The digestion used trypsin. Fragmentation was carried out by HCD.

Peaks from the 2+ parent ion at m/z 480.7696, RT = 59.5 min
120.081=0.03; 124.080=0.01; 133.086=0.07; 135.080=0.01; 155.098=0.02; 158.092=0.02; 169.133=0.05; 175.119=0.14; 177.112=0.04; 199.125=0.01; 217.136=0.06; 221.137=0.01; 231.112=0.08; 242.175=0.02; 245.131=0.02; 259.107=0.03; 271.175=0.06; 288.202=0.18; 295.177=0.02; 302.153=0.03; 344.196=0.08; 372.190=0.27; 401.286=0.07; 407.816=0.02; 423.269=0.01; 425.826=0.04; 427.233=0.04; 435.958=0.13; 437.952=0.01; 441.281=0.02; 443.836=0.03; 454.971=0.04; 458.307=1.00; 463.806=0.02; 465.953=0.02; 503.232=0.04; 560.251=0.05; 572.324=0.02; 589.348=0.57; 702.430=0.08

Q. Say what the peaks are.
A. 175.119 y1, 288.202 y2, 401.286 y3, 458.307 y4, 589.348 y5, 295.177 y5++, 702.430 y6, 259.107 b2, 372.190 b3, 503.232 b4, 560.251 b5, 158.092 y1-NH3, 271.175 y2-NH3, 441.281 y4-NH3, 572.324 y5-NH3, 231.112 a2, 344.196 a3, 217.136 internal LM-CO, 245.131 internal LM, 302.153 internal LMG, 120.081 immonium F

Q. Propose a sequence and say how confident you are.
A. {"(pyro)-QFLMGLLR": "99%"}

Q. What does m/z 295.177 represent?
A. m/z 295.177 is y5++: the last 5 residues (MGLLR), charge 2+.

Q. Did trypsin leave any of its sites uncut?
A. Missed cleavages: none.

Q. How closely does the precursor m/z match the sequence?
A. Compared with the calculated m/z (480.7704), the error amounts to -1.7 ppm.